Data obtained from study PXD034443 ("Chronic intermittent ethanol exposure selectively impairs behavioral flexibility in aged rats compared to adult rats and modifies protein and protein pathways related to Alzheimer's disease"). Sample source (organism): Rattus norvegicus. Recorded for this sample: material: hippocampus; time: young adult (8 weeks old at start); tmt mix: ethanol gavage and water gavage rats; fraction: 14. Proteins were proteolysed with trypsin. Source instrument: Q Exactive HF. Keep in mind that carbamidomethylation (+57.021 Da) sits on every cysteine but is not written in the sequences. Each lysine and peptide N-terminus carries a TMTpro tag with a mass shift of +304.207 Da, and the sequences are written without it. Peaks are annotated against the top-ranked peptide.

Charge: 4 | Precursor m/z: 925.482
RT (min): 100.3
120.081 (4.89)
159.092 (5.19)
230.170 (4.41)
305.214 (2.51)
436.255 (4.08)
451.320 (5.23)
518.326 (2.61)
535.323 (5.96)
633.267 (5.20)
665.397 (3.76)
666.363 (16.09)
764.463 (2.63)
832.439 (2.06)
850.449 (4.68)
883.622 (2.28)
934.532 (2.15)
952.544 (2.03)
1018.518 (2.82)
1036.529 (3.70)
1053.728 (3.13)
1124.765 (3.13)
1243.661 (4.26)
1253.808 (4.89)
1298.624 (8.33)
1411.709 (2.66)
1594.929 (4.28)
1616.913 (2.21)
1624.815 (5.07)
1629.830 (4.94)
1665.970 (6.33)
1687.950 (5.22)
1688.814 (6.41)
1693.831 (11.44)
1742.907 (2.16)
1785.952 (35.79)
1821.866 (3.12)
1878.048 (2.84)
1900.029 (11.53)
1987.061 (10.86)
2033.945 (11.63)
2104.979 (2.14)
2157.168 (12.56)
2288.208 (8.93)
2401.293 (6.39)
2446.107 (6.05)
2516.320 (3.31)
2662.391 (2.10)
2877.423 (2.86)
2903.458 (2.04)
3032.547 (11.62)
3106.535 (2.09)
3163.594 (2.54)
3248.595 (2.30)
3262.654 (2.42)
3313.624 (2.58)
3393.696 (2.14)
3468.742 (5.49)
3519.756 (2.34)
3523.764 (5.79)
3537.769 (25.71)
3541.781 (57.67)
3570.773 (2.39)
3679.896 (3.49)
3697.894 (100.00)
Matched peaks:
y1+ +K 451.320
y2+ +K 883.622
y4+ +GI 1053.728
y5+ +A 1124.765
y6+ +E 1253.808
y9+ +PED 1594.929
y10+ +A 1665.970
y12+ +PD[+21.9819] 1900.029
y13+ +S 1987.061
y15+ +GL 2157.168
y16+ +M 2288.208
y17+ +L 2401.293
y18+ +D 2516.320
b1+ +M 436.255
b2+ +V 535.323
b3+ +M 666.363
b5+ +PS 850.449
b6+ +W 1036.529
b8+ +FD 1298.624
b9+ +L 1411.709
b15+ 2033.945
b16+ +A 2104.979
b19+ +PED 2446.107
b24+ 3248.595
b24++ 1624.815
y11-NH3+ 1785.952
b5-H2O+ 832.439
b6-H2O+ 1018.518
internal PSWFD 633.267
Imm-F 120.081
Imm-W 159.092
whole tag 305.214
Best hit: MVMPSWFDLMGLSPDAPEDEAGIKK + a sodium ion in place of a proton (+21.982 Da) (site open), probability 90%
Organism: Rattus norvegicus